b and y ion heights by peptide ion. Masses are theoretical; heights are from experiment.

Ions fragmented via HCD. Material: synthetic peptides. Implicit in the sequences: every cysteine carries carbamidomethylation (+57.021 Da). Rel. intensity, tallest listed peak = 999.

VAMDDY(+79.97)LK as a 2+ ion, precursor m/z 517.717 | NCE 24
147.113 20 y1
171.113 450 b2
302.153 20 b3
417.180 20 b4
432.664 300 y6++
468.183 80 y7++
503.227 40 y3
618.253 100 y4
733.280 390 y5
864.321 999 y6
935.358 470 y7

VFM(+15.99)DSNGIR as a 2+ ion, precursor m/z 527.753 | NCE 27
175.119 100 y1
247.144 330 b2
288.203 20 y2
345.224 60 y3
394.180 80 b3
404.685 310 y7++
459.267 80 y4
478.219 889 y8++
509.206 30 b4
546.299 210 y5
661.326 659 y6
808.362 999 y7
955.430 140 y8

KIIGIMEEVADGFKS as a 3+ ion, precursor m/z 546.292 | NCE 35
106.050 148 y1
234.145 486 y2
242.186 67 b2
312.653 27 y6++
355.270 189 b3
362.187 13 y7++
381.213 67 y3
393.233 13 b7++
412.292 108 b4
438.235 445 y4
457.754 27 b8++
525.376 891 b5
553.262 540 y5
624.299 999 y6
656.416 351 b6
723.367 337 y7
785.459 337 b7
852.410 243 y8
914.502 702 b8
981.452 135 y9
1013.570 81 b9
1112.493 27 y10

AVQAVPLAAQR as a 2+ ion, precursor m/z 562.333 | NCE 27
171.113 40 b2
299.171 200 b3
328.198 60 y6++
370.208 370 b4
374.215 10 y3
445.252 20 y4
469.277 130 b5
477.280 30 y9++
655.389 999 y6
754.457 100 y7
825.494 140 y8
953.553 40 y9

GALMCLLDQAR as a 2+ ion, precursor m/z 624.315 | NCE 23
129.066 10 b2
175.119 130 y1
242.150 559 b3
246.156 140 y2
373.190 210 b4
374.215 130 y3
438.224 100 y7++
489.242 579 y4
503.744 470 y8++
533.221 150 b5
560.286 380 y9++
595.805 20 y10++
602.326 509 y5
646.305 210 b6
715.410 430 y6
759.389 210 b7
874.416 60 b8
875.440 999 y7
1002.475 60 b9
1006.481 410 y8
1073.512 60 b10
1119.565 30 y9

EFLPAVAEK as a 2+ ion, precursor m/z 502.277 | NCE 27
147.113 20 y1
276.155 20 y2
277.118 260 b2
307.679 669 y6++
347.193 100 y3
364.221 80 y7++
390.202 20 b3
446.261 60 y4
517.298 80 y5
614.351 999 y6
727.435 140 y7